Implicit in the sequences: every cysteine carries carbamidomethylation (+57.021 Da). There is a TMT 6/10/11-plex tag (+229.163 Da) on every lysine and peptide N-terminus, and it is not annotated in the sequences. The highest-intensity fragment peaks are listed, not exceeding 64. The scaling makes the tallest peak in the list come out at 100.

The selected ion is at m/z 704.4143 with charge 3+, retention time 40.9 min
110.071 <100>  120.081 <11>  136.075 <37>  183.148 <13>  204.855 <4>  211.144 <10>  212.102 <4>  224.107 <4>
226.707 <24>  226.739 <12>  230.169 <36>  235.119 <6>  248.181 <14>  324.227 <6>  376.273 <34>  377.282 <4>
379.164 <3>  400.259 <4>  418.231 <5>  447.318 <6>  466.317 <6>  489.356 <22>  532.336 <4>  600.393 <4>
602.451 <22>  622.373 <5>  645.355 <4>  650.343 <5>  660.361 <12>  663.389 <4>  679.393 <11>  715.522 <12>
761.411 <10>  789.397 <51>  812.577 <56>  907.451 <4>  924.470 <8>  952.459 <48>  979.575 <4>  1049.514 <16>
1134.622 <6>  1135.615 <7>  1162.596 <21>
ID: GMLEEYPLHPLLLK (99%)
Elemental formula: C94[13C]8H165N19[15N]2O24S; Bonds covered: 11 of 13; Stretches of unproven order: G1-M2, L3-E4
Identified fragments: 110.071 = imm. H | 136.075 = imm. Y | 183.148 = int. PL-CO | 211.144 = int. PL | 230.169 = cleaved tag | 235.119 = int. HP | 324.227 = int. PLL | 376.273 = y1 | 377.282 = y1 13C | 418.231 = b2 | 489.356 = y2 | 602.451 = y3 | 660.361 = b4 | 715.522 = y4 | 761.411 = a5 | 789.397 = b5 | 812.577 = y5 | 924.470 = a6 | 952.459 = b6 | 1049.514 = b7 | 1162.596 = b8

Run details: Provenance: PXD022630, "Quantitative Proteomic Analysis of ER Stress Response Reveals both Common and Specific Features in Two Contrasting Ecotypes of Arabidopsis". The sample analysed here came from Arabidopsis thaliana. Sample conditions: material: whole seedlings. Protease used: trypsin. Note that the data were acquired on Q Exactive with HCD fragmentation.